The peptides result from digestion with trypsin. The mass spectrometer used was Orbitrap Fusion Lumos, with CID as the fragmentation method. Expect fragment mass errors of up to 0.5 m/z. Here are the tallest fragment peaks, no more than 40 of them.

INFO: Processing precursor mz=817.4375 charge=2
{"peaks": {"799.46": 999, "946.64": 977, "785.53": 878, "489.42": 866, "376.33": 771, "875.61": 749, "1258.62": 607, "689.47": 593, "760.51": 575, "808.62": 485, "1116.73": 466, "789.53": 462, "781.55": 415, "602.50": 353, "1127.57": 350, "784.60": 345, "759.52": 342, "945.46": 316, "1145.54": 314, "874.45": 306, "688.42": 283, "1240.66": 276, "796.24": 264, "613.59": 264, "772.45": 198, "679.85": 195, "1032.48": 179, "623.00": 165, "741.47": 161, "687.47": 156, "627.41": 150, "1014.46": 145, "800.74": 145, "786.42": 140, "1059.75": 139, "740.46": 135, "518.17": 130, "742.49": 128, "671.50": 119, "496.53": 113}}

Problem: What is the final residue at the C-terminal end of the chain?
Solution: Lysine [K].

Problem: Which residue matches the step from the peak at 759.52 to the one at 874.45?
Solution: Difference 114.93, in line with aspartate (D) (residue mass 115.03).

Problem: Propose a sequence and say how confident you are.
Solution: MEEQGLADASLLK(tmt)
Match confidence: 99%

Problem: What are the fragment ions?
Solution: y7 (946.64); y2 (489.42); y1 (376.33); y6 (875.61); b12 (1258.62); y4 (689.47); y5 (760.51); precursor-H2O^2 (808.62); y9 (1116.73); y3 (602.50); b11-H2O (1127.57); b7 (759.52); b9 (945.46); b11 (1145.54); b8 (874.45); b6 (688.42); b12-H2O (1240.66); b10 (1032.48); y10^2 (623.00); b7-H2O (741.47); y11^2 (687.47); b10-H2O (1014.46); y8 (1059.75); b4 (518.17); y4-H2O (671.50)

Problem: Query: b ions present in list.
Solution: b4, b6, b7, b8, b9, b10, b11 and b12.

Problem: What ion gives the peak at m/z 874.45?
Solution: You are looking at b8 at m/z 874.45, which corresponds to the first 8 residues (MEEQGLAD), charge 1+.

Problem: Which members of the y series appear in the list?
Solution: y1, y2, y3, y4, y5, y6, y7, y8, y9, y10 and y11.